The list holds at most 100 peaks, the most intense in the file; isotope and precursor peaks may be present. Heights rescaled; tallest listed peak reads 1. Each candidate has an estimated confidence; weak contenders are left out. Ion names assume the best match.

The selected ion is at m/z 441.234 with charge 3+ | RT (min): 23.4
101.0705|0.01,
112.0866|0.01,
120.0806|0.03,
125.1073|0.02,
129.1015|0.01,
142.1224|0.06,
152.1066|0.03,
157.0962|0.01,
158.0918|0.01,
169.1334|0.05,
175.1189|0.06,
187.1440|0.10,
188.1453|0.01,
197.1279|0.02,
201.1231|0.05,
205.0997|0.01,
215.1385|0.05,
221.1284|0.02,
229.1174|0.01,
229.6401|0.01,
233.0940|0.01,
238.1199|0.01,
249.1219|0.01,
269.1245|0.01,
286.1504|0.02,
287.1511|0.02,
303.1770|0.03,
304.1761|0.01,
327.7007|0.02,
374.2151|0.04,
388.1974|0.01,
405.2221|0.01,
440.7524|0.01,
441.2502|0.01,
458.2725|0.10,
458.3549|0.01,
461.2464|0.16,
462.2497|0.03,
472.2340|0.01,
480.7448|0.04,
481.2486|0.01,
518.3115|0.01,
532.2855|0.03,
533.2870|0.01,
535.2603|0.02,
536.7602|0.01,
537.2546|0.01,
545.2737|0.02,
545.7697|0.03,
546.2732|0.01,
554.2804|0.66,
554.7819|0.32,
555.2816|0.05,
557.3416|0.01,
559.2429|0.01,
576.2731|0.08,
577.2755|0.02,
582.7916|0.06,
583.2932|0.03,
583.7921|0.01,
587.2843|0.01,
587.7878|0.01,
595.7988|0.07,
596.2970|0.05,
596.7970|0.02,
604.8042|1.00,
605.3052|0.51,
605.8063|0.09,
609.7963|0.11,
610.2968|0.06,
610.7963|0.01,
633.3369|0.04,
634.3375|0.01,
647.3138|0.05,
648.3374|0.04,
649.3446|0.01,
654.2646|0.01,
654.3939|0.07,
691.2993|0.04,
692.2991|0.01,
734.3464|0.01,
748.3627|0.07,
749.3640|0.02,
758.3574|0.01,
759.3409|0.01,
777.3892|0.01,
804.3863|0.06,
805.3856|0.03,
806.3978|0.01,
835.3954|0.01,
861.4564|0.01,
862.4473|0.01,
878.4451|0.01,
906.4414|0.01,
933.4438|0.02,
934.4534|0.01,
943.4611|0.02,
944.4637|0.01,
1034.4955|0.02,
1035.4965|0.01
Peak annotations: 101.0705 (imm(Q)), 112.0866 (imm(R-NH3)), 120.0806 (imm(F)), 158.0918 (y1-NH3), 175.1189 (y1), 187.1440 (a2), 188.1453 (a2 isotope), 197.1279 (b2-H2O), 201.1231 (int(LD-CO)), 215.1385 (b2), 221.1284 (int(TF-CO)), 229.1174 (int(LD)), 249.1219 (int(TF)), 286.1504 (y2-NH3), 303.1770 (y2), 304.1761 (int(FR)), 374.2151 (y3), 405.2221 (int(TFR)), 461.2464 (y4), 462.2497 (y4 isotope), 472.2340 (y8-NH3²⁺), 480.7448 (y8²⁺), 481.2486 (y8²⁺ isotope), 518.3115 (b4), 532.2855 (int(FRLD)), 533.2870 (int(FRLD) isotope), 545.2737 (y9-H2O²⁺), 545.7697 (y9-NH3²⁺), 546.2732 (y9-NH3²⁺ isotope), 554.2804 (y9²⁺), 554.7819 (y9²⁺ isotope), 555.2816 (y9²⁺ 2nd isotope), 559.2429 (y5-NH3), 576.2731 (y5), 577.2755 (y5 isotope), 595.7988 (y10-H2O²⁺), 596.2970 (y10-H2O²⁺ isotope), 596.7970 (y10-H2O²⁺ 2nd isotope), 604.8042 (y10²⁺), 605.3052 (y10²⁺ isotope), 605.8063 (y10²⁺ 2nd isotope), 691.2993 (y6), 692.2991 (y6 isotope), 804.3863 (y7), 805.3856 (y7 isotope), 943.4611 (y8-NH3), 944.4637 (y8-NH3 isotope)
First choice: LTFRLDDSAQR
Estimated confidence: 99%
Modifications: none
Chemical formula: C56H92N18O19
Share of listed intensity explained: 76%
Bond coverage: 10 of 10
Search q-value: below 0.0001
Protein match: Ribosome-binding factor A (rbfA, B2UQQ2)
Location: 87-97
Protein's organism: Akkermansia muciniphila
Observed mass: 1320.680 Da
Order not shown by the fragments: none

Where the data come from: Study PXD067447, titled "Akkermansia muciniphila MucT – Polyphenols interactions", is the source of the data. Sample origin: Akkermansia muciniphila ATCC BAA-835. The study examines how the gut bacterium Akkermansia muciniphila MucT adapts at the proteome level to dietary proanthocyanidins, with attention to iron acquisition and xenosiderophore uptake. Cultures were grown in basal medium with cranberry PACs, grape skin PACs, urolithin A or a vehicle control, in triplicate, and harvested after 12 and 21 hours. Protein cleavage by trypsin. Instrument used: Orbitrap Exploris 480. Fragmentation used: HCD.